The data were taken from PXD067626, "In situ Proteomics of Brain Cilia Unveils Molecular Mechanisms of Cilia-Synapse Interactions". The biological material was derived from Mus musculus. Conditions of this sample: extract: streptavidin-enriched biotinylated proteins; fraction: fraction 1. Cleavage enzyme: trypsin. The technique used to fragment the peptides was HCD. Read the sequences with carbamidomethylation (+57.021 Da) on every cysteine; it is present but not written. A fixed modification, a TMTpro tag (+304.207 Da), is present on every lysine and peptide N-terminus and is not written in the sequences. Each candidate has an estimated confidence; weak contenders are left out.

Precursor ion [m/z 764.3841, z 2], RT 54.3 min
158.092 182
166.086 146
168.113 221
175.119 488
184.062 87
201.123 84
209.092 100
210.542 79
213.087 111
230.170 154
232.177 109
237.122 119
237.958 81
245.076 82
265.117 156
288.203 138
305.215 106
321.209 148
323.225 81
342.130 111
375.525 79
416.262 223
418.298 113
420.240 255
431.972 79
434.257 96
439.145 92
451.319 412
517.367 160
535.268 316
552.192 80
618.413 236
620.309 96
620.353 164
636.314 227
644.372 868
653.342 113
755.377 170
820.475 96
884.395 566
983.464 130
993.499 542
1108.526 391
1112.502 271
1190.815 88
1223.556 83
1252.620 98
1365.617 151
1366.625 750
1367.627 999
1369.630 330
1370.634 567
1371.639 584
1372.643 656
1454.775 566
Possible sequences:
  DDFSDVEQLR	very strong
Mods: only the fixed ones | Molecular formula: C59[13C]7H103N15[15N]2O24 | Monoisotopic mass: 1526.7537 Da | Matched intensity: 35% | Bond coverage: 7 of 9 | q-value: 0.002 | Protein: NEDD4 family-interacting protein 2 (Ndfip2, Q91ZP6) | Position in protein: 192-201 | Species: Mus musculus | Observed mass: 1526.754 Da | Residues whose order the peaks leave open: F3-D5
Ion assignments: y1-NH3 = 158.092; y1 = 175.119; y2 = 288.203; intact tag = 305.215; y3 = 416.262; b1 = 420.240; b2 = 535.268; y5 = 644.372; parent-H2O(2+) = 755.377; b5 = 884.395; b6 = 983.464; y8 = 993.499; y9 = 1108.526; b7 = 1112.502